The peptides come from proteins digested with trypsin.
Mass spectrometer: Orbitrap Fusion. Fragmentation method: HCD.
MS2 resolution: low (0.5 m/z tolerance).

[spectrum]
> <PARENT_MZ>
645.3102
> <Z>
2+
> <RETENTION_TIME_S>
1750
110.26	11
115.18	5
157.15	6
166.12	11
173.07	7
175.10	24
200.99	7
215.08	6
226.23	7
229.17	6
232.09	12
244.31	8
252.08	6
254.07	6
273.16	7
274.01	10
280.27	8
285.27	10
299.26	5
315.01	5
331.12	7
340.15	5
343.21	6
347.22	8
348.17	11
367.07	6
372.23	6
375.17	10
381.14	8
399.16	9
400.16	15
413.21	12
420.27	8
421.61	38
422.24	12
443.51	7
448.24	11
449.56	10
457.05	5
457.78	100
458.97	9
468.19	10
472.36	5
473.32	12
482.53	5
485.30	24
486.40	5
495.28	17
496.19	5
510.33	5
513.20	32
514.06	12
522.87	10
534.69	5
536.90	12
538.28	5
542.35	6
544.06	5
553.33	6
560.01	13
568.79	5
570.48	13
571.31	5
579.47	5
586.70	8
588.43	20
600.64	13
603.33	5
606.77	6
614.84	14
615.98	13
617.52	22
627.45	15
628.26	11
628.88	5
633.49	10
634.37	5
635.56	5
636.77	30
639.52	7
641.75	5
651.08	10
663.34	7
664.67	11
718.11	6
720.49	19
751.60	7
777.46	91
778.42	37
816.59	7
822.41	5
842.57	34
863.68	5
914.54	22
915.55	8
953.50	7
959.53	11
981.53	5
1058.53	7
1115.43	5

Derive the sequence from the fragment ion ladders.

Converting the precursor at m/z 645.3102 (2+) to neutral mass gives 1288.606 Da.

The y-ion series, read from the C-terminus, with a start of 19.018 (water plus a proton):
y1 175.10: +156.08 = R
y2 232.09: +56.99 = G
y ion 663.34: +431.25 = an open gap
y ion 720.49: +57.15 = G
y ion 777.46: +56.97 = G
y ion 914.54: +137.08 = H
From the last y ion to the whole peptide (MH+): 375.07 = an open gap

Here is the b series, read from the N-terminus and starting from a proton (1.007):
b ion 115.18: +114.17 = maybe N, or G + G
b ion 229.17: +113.99 = maybe N, or G + G
b ion 513.20: +284.03 = a mass that would fit F + H, or H + M(+15.99), or K/Q + R
b ion 570.48: +57.28 = G
b ion 627.45: +56.97 = G
b ion 959.53: +332.08 = an open gap
b ion 1058.53: +99.00 = V
b ion 1115.43: +56.90 = G
Beyond the last b ion, up to the whole peptide (MH+, less water): 156.17 = R

The complement of y 914.54 lies 146.91 from b 229.17: F

From these steps alone: (114.17 Da)(113.99 Da)FHGG(332.08 Da)VGR.

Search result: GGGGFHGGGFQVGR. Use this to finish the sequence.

114.17: GG, 114.043 by calculation
113.99: GG, 114.043 by calculation
332.08: GFQ, 332.148 by calculation
Total: 1288.606 Da calculated, 1288.606 Da from the precursor.

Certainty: confident, 99%
Annotated peaks: imm H = 110.26; b2 = 115.18; y1-H2O = 157.15; y1 = 175.10; y2-NH3 = 215.08; b4 = 229.17; y2 = 232.09; a5 = 348.17; y9²⁺ = 457.78; a6 = 485.30; b6-H2O = 495.28; b6-H2O M+1 = 496.19; b6 = 513.20; b6 M+1 = 514.06; a7 = 542.35; y11²⁺ = 560.01; b7 = 570.48; b7 M+1 = 571.31; y5-H2O or y12²⁺ = 588.43; b8 = 627.45; y6 = 663.34; y7 = 720.49; y8 = 777.46; y8 M+1 = 778.42; y9 = 914.54; y9 M+1 = 915.55; b11 = 959.53; b12 = 1058.53; b13 = 1115.43